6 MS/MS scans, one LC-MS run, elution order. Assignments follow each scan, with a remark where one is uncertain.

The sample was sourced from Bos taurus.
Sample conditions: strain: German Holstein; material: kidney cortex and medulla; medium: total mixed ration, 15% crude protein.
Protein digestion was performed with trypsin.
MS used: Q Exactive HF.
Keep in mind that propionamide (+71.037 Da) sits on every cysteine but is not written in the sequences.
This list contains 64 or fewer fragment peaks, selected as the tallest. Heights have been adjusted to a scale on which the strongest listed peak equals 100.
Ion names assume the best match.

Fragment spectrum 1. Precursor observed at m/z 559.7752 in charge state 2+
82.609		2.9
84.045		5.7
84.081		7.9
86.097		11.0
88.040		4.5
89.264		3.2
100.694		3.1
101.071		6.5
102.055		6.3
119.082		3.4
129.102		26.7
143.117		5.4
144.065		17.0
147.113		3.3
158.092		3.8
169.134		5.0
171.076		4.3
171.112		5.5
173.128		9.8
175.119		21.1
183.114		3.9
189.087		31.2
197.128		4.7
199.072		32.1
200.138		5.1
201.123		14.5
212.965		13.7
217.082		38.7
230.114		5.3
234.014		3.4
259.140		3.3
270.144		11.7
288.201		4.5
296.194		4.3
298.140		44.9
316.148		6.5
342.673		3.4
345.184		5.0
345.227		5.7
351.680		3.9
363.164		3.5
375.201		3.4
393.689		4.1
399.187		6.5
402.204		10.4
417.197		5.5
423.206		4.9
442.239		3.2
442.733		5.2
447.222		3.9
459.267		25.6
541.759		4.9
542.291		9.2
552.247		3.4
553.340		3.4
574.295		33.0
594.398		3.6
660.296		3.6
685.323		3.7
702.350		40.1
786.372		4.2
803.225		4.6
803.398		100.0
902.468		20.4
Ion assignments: 803.398 y7; 298.140 b3-H2O; 702.350 y6; 217.082 b2; 574.295 y5; 199.072 b2-H2O; 189.087 a2; 459.267 y4; 175.119 y1; 902.468 y8; 201.123 int. TV; 86.097 imm. L/I; 402.204 y7 2+; 173.128 int. TV-CO; 316.148 b3; 101.071 imm. Q; 399.187 b4-H2O; 84.045 imm. Q-NH3; 345.227 y3; 171.112 int. GI; 417.197 b4; 143.117 int. GI-CO; 230.114 int. TQ; 442.733 y8-H2O 2+; 288.201 y2; 88.040 a1; 786.372 y7-NH3; 393.689 y7-NH3 2+; 351.680 y6 2+; 183.114 int. TV-H2O; 158.092 y1-NH3; 685.323 y6-NH3; 342.673 y6-H2O 2+; 442.239 y4-NH3
Ranking:
#1 DTVTQDNGIR, 99%
From protein: Trifunctional enzyme subunit beta, mitochondrial (HADHB, O46629)
Protein's organism: Bos taurus

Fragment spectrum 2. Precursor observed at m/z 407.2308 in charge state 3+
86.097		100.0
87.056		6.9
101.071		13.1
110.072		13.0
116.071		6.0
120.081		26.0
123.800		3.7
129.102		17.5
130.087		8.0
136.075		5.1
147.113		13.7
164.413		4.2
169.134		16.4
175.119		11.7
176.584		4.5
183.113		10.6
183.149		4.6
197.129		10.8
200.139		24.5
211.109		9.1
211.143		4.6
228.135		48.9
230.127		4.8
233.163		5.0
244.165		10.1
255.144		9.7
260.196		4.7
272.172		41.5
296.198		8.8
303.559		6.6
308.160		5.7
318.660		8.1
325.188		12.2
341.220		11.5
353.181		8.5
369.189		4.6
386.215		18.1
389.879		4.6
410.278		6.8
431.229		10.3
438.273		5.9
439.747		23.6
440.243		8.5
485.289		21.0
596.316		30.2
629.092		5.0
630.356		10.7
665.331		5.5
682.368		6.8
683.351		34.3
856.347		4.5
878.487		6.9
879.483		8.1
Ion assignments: 86.097 imm. L/I; 228.135 b2; 272.172 y2; 683.351 y6; 596.316 y5; 200.139 a2; 485.289 y4; 386.215 y3; 169.134 int. PV-CO; 325.188 int. NIP; 175.119 y1; 341.220 b3; 197.129 int. PV; 431.229 y8-H2O 2+; 255.144 y2-NH3; 211.109 b2-NH3; 440.243 y8 2+; 879.483 y8; 87.056 imm. N; 410.278 a4; 438.273 b4; 665.331 y6-H2O; 183.149 int. IP-CO; 211.143 int. IP; 369.189 y3-NH3
Ranking:
#1 LNIPVSQ(-nh3)VNPR, 75%

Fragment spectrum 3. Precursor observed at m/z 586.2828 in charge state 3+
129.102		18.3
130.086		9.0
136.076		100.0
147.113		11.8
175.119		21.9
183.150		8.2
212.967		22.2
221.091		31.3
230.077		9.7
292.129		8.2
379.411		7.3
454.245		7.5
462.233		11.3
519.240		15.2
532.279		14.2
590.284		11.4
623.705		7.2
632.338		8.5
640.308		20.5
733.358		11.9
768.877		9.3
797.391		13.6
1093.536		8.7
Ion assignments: 136.076 imm. Y; 221.091 b2; 640.308 y11 2+; 129.102 y1-H2O; 519.240 y4; 797.391 y15 2+; 733.358 y13 2+; 147.113 y1; 462.233 int. FADK; 768.877 y14 2+; 130.086 y1-NH3; 1093.536 y9; 292.129 b3
Ranking:
#1 YGASVGEFADKLN(deam)EQK, 60%
#2 YGASVGEFADKLNEQ(deam)K, 30%
The site of the modification is ambiguous.
From protein: ATP synthase peripheral stalk subunit b, mitochondrial (ATP5PB, P13619)
Protein's organism: Bos taurus

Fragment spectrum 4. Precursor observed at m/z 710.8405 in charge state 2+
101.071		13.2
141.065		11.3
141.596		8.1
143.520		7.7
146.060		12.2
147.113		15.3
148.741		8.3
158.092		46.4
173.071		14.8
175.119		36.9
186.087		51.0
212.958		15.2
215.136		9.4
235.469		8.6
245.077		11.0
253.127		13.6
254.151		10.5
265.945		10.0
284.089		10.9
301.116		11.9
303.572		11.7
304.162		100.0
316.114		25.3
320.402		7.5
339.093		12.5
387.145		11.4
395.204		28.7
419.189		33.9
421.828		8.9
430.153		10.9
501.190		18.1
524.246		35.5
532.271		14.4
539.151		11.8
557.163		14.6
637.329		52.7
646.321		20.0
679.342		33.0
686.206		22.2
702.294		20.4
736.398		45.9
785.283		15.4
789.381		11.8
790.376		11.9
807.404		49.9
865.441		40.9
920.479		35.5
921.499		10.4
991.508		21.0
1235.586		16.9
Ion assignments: 304.162 y2; 186.087 b2; 807.404 y6; 158.092 a2; 175.119 y1; 920.479 y7; 419.189 y3; 679.342 y5; 395.204 y6-H2O 2+; 316.114 int. ADE; 991.508 y8; 501.190 b5; 1235.586 y10; 532.271 y4; 101.071 imm. Q; 790.376 y6-NH3; 301.116 b3; 789.381 y6-H2O; 245.077 int. DE; 284.089 b3-NH3; 430.153 b4
Ranking:
#1 NADEAIQFIN(deam)ER, 99%
From protein: Aldehyde dehydrogenase family 3 member A2 (ALDH3A2, A0A3Q1LJ52)
Protein's organism: Bos taurus

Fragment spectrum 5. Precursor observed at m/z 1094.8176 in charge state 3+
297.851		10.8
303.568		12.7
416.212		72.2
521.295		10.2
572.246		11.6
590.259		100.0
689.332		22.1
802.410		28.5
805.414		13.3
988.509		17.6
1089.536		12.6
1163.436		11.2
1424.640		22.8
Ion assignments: 590.259 y5; 416.212 y4; 802.410 y7; 689.332 y6; 988.509 y9; 572.246 y5-H2O; 1163.436 b11-H2O
Ranking:
#1 N(deam)YDGDVQSDSVAQGYGSLGM(ox)MTSVLVCPDGK selected as M+1, 20%
#2 NYDGDVQSDSVAQGYGSLGM(ox)MTSVLVCPDGK selected as M+2, 20%
#3 NYDGDVQSDSVAQGYGSLGMM(ox)TSVLVCPDGK selected as M+2, 15%

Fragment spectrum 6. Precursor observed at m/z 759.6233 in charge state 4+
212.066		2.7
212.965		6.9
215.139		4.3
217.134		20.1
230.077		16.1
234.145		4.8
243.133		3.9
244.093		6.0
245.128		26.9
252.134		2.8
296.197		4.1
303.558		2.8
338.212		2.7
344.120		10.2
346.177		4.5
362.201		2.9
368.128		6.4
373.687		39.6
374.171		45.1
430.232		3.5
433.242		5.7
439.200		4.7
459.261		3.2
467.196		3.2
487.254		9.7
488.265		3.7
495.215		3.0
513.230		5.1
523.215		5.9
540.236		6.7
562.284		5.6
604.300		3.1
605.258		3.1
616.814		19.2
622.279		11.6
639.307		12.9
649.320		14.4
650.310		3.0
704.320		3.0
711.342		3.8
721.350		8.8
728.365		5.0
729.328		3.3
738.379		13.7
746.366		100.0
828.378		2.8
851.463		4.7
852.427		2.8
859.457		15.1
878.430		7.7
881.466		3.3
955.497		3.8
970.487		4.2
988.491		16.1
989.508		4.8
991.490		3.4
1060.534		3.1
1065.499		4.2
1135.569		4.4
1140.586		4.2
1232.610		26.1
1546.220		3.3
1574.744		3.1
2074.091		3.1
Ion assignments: 746.366 y7; 374.171 int. PFE; 373.687 y7 2+; 245.128 int. PF; 1232.610 y11; 217.134 int. PF-CO; 616.814 y11 2+; 988.491 y9; 230.077 b2; 859.457 y8; 649.320 y6; 738.379 b7; 639.307 b6; 622.279 b6-NH3; 344.120 b3; 487.254 int. PFEL; 721.350 b7-NH3; 540.236 b5; 368.128 int. M(ox)YG; 244.093 int. EN; 523.215 b5-NH3; 433.242 y4; 562.284 y5; 513.230 int. PSEAQ; 728.365 y7-H2O; 234.145 y2; 851.463 b8; 1135.569 y10; 215.139 int. LE-CO; 970.487 y9-H2O; 296.197 int. PVV; 243.133 int. LE; 430.232 y8 2+; 729.328 y7-NH3; 467.196 int. M(ox)YGV; 362.201 y3; 212.066 b2-H2O
Ranking:
#1 DNNPVVVLENELM(ox)YGVPFELPSEAQSK selected as M+1, 95%
From protein: Pyruvate dehydrogenase E1 component subunit beta, mitochondrial (PDHB, P11966)
Protein's organism: Bos taurus